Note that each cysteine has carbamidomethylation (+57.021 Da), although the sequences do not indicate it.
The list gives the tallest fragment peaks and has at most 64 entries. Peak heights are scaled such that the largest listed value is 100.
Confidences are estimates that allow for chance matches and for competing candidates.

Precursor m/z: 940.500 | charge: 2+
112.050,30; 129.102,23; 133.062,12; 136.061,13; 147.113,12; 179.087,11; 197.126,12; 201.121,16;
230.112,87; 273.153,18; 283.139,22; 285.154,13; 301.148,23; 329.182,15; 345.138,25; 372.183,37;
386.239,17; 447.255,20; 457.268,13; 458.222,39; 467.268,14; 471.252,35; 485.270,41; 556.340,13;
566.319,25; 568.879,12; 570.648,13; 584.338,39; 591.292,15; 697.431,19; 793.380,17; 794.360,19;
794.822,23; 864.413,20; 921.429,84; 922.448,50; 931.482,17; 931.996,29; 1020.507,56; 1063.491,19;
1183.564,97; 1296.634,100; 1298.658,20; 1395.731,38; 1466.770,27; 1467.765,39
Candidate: LSGGVAVLYVGAASEVEMK (0.90)
Modified residues: none | Molecular formula: C83H138N20O27S | Share of listed intensity explained: 62% | Cleavages seen: 10 of 18 | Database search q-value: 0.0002 | Residues the ladder does not order: L1-S2, G3-V5, A13-M18
What each peak is: y12 at 1296.634; y11 at 1183.564; internal-AAS at 230.112; y9 at 921.429; y10 at 1020.507; b6 at 485.270; b7 at 584.338; y14 isotope at 1467.765; y13 at 1395.731; precursor-NH3++ at 931.996; y14 at 1466.770; b7-H2O at 566.319; internal-SGGV at 301.148; y1-H2O at 129.102; y8 at 864.413; b8 at 697.431; y7 at 793.380; precursor-H2O++ at 931.482; b2 at 201.121; b6-H2O at 467.268; internal-GGVA at 285.154; y1 at 147.113

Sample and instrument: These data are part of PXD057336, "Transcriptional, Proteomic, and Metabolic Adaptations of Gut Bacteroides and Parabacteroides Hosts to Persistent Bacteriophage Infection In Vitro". The sample was digested using trypsin. Acquisition details: instrument Orbitrap Exploris 480, fragmentation HCD.